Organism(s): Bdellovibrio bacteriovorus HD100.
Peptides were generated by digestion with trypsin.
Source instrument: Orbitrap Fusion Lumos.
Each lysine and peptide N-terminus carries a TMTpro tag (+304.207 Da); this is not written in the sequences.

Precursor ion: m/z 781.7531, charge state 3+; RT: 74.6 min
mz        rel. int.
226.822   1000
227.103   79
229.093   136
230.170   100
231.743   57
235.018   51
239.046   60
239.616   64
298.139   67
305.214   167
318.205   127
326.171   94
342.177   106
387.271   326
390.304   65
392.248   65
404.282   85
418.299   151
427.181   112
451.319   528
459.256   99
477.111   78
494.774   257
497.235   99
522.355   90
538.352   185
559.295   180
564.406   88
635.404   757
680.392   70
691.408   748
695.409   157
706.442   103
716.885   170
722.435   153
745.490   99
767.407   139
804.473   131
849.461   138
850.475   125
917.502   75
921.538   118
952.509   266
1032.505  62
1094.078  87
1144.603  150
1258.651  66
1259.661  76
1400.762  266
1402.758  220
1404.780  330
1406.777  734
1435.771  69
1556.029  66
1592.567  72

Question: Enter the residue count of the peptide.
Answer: Residues: 16.

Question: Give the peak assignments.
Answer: 635.404: y3 | 691.408: b3 | 451.319: y1 | 538.352: y2 | 305.214: intact tag | 722.435: y4 | 318.205: y3(2+) | 921.538: y6 | 427.181: PEAE internal | 1259.661: b9 | 917.502: b5 | 298.139: PEA internal | 392.248: b1

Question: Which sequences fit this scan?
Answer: SWLPEAEAAYAQSPSK
Est. probability: 0.99

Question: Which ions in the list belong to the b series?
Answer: b1, b3, b5 and b9.